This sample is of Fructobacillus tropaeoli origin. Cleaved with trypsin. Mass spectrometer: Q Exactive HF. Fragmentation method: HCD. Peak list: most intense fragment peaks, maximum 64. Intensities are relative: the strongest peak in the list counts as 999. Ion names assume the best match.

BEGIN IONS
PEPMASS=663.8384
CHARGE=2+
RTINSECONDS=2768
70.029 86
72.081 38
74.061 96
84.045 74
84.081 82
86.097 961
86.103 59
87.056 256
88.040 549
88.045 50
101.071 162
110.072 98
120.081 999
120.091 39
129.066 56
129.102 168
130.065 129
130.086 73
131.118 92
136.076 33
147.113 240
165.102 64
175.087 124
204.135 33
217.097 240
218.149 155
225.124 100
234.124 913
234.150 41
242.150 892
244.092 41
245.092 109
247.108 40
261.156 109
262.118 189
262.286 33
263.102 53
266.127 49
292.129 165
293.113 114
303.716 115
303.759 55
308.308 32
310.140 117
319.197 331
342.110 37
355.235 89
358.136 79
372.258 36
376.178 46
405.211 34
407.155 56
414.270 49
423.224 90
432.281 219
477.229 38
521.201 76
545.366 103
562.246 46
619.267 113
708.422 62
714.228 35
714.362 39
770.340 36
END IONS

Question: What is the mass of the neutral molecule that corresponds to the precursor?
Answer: By the relation M = (m/z − 1.00728) × 2, M is 1325.662 Da.

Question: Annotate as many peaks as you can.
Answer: imm T (74.06), imm Q-NH3 (84.05), imm K-NH3 (84.08), imm L/I (86.10), a1+ (87.06), imm D (88.04), imm Q (101.07), imm F (120.08), y1-H2O+ (129.10), y1-NH3+ (130.09), imm Y (136.08), y1+ (147.11), y2+ (218.15), a2+ (234.12), internal-DQ (244.09), b2-NH3+ (245.09), b2+ (262.12), internal-QY (292.13), y3+ (319.20), internal-NDQ (358.14), internal-QYI (405.21), internal-DQY (407.16), y4-H2O+ (414.27), y4+ (432.28), internal-NDQY (521.20), y5+ (545.37), y6+ (708.42)

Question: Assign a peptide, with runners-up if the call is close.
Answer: NFNDQYILTAK [confident]

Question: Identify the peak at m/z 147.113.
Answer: The ion observed at m/z 147.113 is y1+. It represents the last residue (K), charge 1+.

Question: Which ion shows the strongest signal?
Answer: For m/z 120.081, the assignment is imm F: the immonium ion of phenylalanine.

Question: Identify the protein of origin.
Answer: NrdF-interacting activator of class Ib ribonucleotide reductase (NrdI) (FTRO_0060900, A0A3F3H0H1), residues 100 to 110.

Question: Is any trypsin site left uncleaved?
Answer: Zero.